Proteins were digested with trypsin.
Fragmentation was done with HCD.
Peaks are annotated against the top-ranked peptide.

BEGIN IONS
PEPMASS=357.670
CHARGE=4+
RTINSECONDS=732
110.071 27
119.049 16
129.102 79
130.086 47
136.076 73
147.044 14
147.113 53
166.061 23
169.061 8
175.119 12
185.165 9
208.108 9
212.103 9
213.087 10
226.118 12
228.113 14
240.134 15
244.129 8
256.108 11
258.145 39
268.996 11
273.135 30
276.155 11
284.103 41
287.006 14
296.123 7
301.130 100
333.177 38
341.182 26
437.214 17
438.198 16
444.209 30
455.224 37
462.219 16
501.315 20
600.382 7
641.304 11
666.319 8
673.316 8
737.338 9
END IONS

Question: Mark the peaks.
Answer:
| m/z | ion |
|---|---|
| 301.130 | b2 |
| 129.102 | y1-H2O |
| 136.076 | imm Y |
| 147.113 | y1 |
| 130.086 | y1-NH3 |
| 258.145 | y2-H2O |
| 333.177 | y3 |
| 455.224 | int. PDKN |
| 273.135 | a2 |
| 444.209 | y4-H2O |
| 110.071 | imm H |
| 341.182 | int. PDK |
| 462.219 | y4 |
| 276.155 | y2 |
| 641.304 | b5 |
| 213.087 | int. PD |
| 212.103 | int. NP |
| 737.338 | b6-H2O |
| 244.129 | int. DK |
| 673.316 | y6 |
| 666.319 | int. PDKNPN |

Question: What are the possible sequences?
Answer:
- YHPDKNPNEGEK | 0.99

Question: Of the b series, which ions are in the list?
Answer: b2 and b5.